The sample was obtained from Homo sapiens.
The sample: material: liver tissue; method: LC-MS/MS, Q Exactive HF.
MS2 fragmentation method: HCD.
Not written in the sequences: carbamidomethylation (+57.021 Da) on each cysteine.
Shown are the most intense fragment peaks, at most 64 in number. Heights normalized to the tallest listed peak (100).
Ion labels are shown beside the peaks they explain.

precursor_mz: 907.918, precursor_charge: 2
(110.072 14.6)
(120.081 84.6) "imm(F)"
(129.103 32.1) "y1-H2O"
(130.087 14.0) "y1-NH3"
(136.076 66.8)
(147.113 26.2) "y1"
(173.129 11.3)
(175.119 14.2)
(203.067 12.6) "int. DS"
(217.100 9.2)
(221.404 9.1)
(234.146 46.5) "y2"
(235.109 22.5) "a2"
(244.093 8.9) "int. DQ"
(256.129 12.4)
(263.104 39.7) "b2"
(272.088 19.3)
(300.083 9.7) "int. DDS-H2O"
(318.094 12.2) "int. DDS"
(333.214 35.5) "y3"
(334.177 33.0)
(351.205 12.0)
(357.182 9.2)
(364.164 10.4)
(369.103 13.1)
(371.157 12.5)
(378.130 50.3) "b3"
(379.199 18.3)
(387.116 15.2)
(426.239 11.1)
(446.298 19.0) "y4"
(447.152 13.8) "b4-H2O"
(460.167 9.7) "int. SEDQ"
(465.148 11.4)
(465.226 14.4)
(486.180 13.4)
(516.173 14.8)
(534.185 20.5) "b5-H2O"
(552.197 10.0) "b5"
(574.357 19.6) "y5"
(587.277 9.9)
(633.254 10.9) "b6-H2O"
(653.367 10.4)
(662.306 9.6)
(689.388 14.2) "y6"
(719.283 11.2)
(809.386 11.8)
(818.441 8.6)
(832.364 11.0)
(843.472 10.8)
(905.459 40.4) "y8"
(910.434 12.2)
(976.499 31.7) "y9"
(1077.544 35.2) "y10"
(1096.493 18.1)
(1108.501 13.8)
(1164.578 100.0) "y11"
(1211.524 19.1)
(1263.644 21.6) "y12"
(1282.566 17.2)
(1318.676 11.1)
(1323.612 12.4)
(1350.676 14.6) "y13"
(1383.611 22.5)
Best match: FDDSSVSTASEDQIVSK
Reliability: very strong, 99%
Bonds covered: 14 of 16 | Protein match: Ubiquitin carboxyl-terminal hydrolase 15 (USP15, Q9Y4E8) | Measured neutral mass: 1813.821 Da | Residues whose order the peaks leave open: F1-D2, S10-E11